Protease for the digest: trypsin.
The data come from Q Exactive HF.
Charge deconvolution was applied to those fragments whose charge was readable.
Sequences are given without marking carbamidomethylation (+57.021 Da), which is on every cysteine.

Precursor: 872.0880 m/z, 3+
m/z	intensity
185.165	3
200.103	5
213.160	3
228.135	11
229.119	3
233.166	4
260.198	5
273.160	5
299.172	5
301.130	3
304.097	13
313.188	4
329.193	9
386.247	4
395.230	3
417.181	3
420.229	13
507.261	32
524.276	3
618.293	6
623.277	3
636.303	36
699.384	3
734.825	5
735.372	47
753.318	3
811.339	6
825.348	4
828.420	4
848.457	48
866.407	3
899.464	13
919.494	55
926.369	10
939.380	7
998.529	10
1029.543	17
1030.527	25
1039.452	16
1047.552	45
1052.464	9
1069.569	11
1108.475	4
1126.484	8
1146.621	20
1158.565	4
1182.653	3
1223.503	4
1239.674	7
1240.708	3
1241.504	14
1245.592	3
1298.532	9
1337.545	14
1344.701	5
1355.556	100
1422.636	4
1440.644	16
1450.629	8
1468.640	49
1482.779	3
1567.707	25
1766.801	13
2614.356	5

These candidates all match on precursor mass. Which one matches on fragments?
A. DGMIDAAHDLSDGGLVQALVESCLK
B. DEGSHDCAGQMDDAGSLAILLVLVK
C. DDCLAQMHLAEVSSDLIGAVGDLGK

A fits best. b and y ion matches: 23 for A, 0 for B and 0 for C.

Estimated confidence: 0.99
Ion assignments: 185.165 internal LV-CO, 200.103 internal QA, 213.160 internal LV, 228.135 internal VQ, 229.119 internal ID, 260.198 y2, 299.172 internal VQA, 304.097 b3, 313.188 internal QAL, 417.181 b4, 420.229 y3, 507.261 y4, 524.276 y9++, 618.293 y5-H2O, 636.303 y5, 734.825 b15++, 735.372 y6, 811.339 b8, 848.457 y7, 866.407 precursor-NH3+++, 919.494 y8, 926.369 b9, 1029.543 y9-H2O, 1030.527 y9-NH3, 1039.452 b10, 1047.552 y9, 1108.475 b11-H2O, 1126.484 b11, 1146.621 y10, 1223.503 b12-H2O, 1241.504 b12, 1298.532 b13, 1337.545 b14-H2O, 1355.556 b14, 1440.644 a15, 1450.629 b15-H2O, 1468.640 b15, 1567.707 b16, 1766.801 b18